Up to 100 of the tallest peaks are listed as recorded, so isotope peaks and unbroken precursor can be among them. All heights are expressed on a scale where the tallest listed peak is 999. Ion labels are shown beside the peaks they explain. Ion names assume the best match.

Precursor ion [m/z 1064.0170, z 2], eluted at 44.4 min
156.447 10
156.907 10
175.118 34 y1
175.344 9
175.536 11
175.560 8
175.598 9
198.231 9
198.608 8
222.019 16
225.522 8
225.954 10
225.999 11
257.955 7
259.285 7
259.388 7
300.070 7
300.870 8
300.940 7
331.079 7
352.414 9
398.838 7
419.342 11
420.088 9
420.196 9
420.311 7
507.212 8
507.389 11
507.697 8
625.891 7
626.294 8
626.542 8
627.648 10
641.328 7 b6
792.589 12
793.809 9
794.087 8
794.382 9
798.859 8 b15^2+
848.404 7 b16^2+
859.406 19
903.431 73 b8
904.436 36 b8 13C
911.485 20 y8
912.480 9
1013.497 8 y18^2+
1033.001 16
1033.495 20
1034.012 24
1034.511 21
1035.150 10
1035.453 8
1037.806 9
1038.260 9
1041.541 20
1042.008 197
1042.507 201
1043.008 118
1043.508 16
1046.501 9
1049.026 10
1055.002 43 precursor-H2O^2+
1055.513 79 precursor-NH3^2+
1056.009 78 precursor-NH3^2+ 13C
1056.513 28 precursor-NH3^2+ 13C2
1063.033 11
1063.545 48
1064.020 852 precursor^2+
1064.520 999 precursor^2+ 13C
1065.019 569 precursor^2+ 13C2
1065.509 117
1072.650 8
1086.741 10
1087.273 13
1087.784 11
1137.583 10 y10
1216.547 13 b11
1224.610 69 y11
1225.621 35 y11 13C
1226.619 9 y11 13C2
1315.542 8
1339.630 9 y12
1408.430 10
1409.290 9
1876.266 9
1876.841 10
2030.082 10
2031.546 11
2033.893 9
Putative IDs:
1) TPTNARFDSPESHVGVAWR (very strong, 99%)
Mods: none
Molecular formula: C93H139N29O29
Calculated monoisotopic mass: 2126.0293 Da
Mass error: -4.7 ppm
Intensity explained: 69%
From protein: Cystathionine beta-synthase (CBS, P35520)
Observed mass: 2126.019 Da
Order not shown by the fragments: P2-R6, P10-E11, S12-G15, A17-W18

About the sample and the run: The sample was prepared from Homo sapiens. The sample: strain: HEK293; material: cell lysate; extract: GFP-Trap affinity pull-down. The digestion used trypsin. The peptide ions were fragmented by HCD; the mass spectrometer was Q Exactive HF-X.